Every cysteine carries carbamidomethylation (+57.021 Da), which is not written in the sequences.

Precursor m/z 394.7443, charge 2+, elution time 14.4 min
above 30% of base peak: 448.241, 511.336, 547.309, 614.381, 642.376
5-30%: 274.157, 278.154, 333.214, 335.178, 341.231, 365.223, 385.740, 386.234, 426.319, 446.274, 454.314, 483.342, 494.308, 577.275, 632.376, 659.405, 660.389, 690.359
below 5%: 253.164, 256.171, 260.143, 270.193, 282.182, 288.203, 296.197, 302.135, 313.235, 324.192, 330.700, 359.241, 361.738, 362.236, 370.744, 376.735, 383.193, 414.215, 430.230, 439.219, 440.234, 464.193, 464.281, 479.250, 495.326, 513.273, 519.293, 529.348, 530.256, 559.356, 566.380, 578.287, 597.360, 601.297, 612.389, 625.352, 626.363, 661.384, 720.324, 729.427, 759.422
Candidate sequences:
- RIALGMK - almost certain
Elemental formula: C34H65N11O8S
Matched intensity: 59%
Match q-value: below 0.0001
Fragment ions: 253.164 -> b2-17; 256.171 -> b5^2+; 260.143 -> y2-18; 270.193 -> b2; 278.154 -> y2; 313.235 -> a3; 335.178 -> y3; 341.231 -> b3; 385.740 -> precursor-18^2+; 386.234 -> precursor-17^2+; 426.319 -> a4; 454.314 -> b4; 483.342 -> a5; 494.308 -> b5-17; 511.336 -> b5; 519.293 -> y5; 614.381 -> a6; 625.352 -> b6-17; 632.376 -> y6; 642.376 -> b6

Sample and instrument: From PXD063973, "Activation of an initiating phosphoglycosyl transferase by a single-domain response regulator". The sample analysed here came from Myxococcus xanthus DK 1622. Sample details: strain: DK1622 background; material: cells. Digestion: trypsin. The measurements used Orbitrap Exploris 480 as the mass spectrometer and HCD for fragmentation.